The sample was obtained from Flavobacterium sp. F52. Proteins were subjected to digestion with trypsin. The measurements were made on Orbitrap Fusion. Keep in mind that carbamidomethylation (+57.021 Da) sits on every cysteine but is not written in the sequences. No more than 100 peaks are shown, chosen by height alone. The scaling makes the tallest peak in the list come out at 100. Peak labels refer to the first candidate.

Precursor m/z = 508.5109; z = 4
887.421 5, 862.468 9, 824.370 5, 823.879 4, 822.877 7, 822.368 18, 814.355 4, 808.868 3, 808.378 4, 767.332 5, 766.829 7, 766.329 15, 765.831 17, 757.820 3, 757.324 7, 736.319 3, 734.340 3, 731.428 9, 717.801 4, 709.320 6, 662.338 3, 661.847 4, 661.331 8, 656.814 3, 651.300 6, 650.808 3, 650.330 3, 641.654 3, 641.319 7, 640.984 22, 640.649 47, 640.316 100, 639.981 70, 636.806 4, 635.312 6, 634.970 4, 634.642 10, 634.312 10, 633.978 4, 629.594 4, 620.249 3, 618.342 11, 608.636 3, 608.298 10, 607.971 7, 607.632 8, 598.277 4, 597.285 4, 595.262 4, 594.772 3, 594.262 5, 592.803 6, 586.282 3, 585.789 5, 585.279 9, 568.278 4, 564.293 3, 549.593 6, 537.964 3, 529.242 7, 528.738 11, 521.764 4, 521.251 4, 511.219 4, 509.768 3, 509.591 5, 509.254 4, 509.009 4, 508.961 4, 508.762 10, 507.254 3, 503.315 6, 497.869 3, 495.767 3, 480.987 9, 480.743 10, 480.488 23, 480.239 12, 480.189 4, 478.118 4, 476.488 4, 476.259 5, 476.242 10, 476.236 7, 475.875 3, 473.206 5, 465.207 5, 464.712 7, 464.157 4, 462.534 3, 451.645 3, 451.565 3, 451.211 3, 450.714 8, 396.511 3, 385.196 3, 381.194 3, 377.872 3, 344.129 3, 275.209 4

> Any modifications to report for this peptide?
No, nothing to report.

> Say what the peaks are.
275.209  y2
385.196  int PMR
480.239  y16^4
480.488  y16^4 isotope
480.743  y16^4 2nd isotope
495.767  y8^2
503.315  y4
521.251  b9^2
564.293  y9^2
585.279  b10^2
592.803  y10^2
607.632  y15^3
607.971  y15^3 isotope
618.342  y5
639.981  y16^3
640.316  y16^3 isotope
640.649  y16^3 2nd isotope
640.984  y16^3 3rd isotope
650.808  b11^2
661.331  y11^2
731.428  y6
734.340  int PMRPDH
822.368  b14^2
822.877  b14^2 isotope
862.468  y7
887.421  b8-NH3

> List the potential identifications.
LPMRPDHGHQMLDDLKK, confident